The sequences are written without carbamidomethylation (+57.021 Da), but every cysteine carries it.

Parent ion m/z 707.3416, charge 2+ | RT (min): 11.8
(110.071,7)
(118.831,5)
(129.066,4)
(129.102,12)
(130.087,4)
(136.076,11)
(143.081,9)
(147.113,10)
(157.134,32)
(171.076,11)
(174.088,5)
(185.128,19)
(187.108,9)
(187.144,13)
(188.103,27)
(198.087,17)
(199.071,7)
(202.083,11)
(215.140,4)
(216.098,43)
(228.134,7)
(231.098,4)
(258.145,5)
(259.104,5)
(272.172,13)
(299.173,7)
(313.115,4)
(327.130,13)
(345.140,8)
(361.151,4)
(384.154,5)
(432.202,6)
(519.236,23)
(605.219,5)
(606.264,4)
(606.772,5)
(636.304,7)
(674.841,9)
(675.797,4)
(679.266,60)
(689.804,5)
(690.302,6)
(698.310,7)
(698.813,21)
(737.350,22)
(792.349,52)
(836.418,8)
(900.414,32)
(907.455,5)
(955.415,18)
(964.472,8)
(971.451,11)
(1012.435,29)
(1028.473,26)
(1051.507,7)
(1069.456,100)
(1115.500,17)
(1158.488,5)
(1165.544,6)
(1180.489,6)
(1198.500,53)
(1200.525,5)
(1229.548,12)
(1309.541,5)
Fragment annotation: {"147.113": "y1", "636.304": "y5", "737.350": "y6", "900.414": "y7", "971.451": "y8", "1028.473": "y9", "1115.500": "y10", "1229.548": "y11", "185.128": "b2", "299.173": "b3", "129.102": "y1-H2O", "130.087": "y1-NH3", "258.145": "y2-NH3", "836.418": "y7-CH4SO", "907.455": "y8-CH4SO", "964.472": "y9-CH4SO", "1051.507": "y10-CH4SO", "1165.544": "y11-CH4SO", "157.134": "a2", "259.104": "int(NSG)", "136.076": "immonium Y"}
First choice: ALNSGAYTDM[Oxidation]VQK
Match confidence: 99%
Alternative assignments: none close
Molecular formula: C59H96N16O22S
Monoisotopic mass: 1412.6606 Da
Bonds covered: 8 of 12
Further peaks fit a co-eluting peptide: NTEGGYLCSCPR [z=2] - b2 216.098, y2 272.172, b3 345.140, y3 432.202, y4 519.236, y5 679.266, y6 792.349, y7 955.415, y8 1012.435, y9 1069.456, y10 1198.500

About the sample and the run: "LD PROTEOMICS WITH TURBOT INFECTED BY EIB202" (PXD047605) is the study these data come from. Material from Scophthalmus maximus was analysed. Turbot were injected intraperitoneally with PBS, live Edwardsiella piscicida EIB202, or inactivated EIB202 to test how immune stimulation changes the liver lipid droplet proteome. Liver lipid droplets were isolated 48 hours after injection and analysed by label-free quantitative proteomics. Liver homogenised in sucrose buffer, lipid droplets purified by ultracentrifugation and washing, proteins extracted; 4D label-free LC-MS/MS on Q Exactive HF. Sample conditions: material: liver lipid droplets; time: 48 hours post-injection; treatment: PBS injection (control). The enzyme used for digestion was trypsin. Fragment spectra were generated by HCD and measured on Q Exactive HF.